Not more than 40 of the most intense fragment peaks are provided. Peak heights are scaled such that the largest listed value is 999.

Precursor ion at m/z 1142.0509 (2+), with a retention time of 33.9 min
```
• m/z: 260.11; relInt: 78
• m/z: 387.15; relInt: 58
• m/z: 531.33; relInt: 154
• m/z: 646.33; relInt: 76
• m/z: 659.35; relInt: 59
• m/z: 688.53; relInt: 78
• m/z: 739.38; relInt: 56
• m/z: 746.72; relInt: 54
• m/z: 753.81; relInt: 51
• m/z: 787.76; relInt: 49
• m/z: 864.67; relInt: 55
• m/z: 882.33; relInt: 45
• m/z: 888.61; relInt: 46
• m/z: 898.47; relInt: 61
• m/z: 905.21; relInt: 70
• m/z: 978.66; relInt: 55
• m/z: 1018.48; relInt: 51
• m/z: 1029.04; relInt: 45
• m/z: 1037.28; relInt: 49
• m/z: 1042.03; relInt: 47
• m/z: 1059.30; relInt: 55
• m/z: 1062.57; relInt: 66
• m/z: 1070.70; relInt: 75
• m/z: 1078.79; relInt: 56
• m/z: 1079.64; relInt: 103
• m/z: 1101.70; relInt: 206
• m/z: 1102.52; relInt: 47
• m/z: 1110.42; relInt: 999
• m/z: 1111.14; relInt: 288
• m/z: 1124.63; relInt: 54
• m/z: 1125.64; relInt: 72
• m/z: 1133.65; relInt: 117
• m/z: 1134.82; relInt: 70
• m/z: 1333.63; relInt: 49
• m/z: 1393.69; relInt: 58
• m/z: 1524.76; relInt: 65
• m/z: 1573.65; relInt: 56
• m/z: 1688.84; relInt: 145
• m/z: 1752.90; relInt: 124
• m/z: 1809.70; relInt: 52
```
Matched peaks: 260.11 (y2), 531.33 (y5), 646.33 (y6), 864.67 (b8), 1079.64 (b10), 1393.69 (b13), 1524.76 (b14), 1752.90 (b16), 1809.70 (b17), 1062.57 (b10-NH3)
Proposed sequence: RTAM(ox)ESATTNANEMIDGLTLK (very strong)
Elemental formula: C92H159N27O36S2 | Error: -0.4 ppm | Explained intensity: 21% | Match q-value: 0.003

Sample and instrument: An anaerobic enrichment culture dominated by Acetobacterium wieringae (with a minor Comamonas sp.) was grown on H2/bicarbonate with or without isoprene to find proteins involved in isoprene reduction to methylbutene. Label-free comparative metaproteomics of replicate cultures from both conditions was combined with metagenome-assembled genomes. The sample: organism: enrichment culture (Acetobacterium wieringae and Comamonas sp.); material: cells; medium: H2/bicarbonate minimal medium; treatment: no isoprene; time: 10 days. Proteolysis: trypsin. Fragmentation by HCD; spectra measured on Orbitrap Fusion Lumos. Fragments were measured at unit resolution, so match them within 0.5 m/z.